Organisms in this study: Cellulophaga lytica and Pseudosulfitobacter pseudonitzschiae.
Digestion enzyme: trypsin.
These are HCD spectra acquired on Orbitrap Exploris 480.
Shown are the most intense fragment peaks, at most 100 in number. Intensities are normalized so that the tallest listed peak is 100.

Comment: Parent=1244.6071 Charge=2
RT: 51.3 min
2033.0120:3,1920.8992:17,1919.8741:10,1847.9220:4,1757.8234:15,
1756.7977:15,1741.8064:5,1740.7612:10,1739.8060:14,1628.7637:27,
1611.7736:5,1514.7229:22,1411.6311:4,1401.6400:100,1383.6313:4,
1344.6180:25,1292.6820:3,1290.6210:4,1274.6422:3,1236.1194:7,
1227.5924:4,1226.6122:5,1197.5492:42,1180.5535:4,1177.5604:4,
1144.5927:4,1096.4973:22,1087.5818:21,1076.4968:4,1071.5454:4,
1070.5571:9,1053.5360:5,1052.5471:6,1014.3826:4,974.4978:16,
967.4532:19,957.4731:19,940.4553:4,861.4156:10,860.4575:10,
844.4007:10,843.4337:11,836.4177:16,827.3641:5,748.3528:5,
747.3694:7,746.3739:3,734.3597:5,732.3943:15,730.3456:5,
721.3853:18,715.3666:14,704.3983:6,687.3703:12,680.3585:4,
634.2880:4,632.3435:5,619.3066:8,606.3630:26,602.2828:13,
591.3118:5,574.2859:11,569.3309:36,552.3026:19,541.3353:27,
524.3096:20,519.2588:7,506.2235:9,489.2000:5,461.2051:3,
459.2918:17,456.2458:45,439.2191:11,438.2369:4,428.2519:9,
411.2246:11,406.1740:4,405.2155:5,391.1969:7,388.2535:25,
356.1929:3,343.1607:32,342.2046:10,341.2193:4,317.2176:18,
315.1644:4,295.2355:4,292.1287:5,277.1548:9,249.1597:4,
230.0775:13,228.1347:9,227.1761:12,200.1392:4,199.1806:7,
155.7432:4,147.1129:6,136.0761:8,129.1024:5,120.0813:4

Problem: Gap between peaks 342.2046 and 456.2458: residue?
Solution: A gap of 114.0412 fits asparagine (N), residue mass 114.0429.

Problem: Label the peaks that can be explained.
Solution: 120.0813 -> immonium F; 129.1024 -> y1-H2O; 136.0761 -> immonium Y; 147.1129 -> y1; 199.1806 -> a2; 200.1392 -> int(NL-CO); 227.1761 -> b2; 228.1347 -> int(NL); 230.0775 -> int(DN); 249.1597 -> int(LY-CO); 277.1548 -> int(LY); 292.1287 -> int(YQ); 317.2176 -> y3; 342.2046 -> b3; 343.1607 -> int(LDN); 356.1929 -> int(QNL); 388.2535 -> y4; 391.1969 -> int(NLY); 405.2155 -> int(LYQ); 406.1740 -> int(YQN); 428.2519 -> a4; 438.2369 -> b4-H2O; 439.2191 -> b4-NH3; 456.2458 -> b4; 459.2918 -> y5; 506.2235 -> int(DNLY); 519.2588 -> int(NLYQ); 541.3353 -> a5; 552.3026 -> b5-NH3; 569.3309 -> b5; 606.3630 -> y6; 704.3983 -> a6; 715.3666 -> b6-NH3; 721.3853 -> y7; 732.3943 -> b6; 836.4177 -> y8; 843.4337 -> b7-NH3; 860.4575 -> b7; 957.4731 -> b8-NH3; 967.4532 -> y9; 974.4978 -> b8; 1070.5571 -> b9-NH3; 1087.5818 -> b9; 1096.4973 -> y10; 1144.5927 -> b10; 1197.5492 -> y11; 1274.6422 -> b11-NH3; 1344.6180 -> y12; 1383.6313 -> y13-H2O; 1401.6400 -> y13; 1514.7229 -> y14; 1628.7637 -> y15; 1739.8060 -> y16-NH3; 1919.8741 -> y17

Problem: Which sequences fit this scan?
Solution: LLDNLYQNLGFTEMDDFAAGIK
Estimated confidence: high

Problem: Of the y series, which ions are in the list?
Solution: y1, y3, y4, y5, y6, y7, y8, y9, y10, y11, y12, y13, y14, y15 and y17.

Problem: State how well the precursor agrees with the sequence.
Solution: Theoretical m/z = 1244.6069, thus error = +0.2 ppm.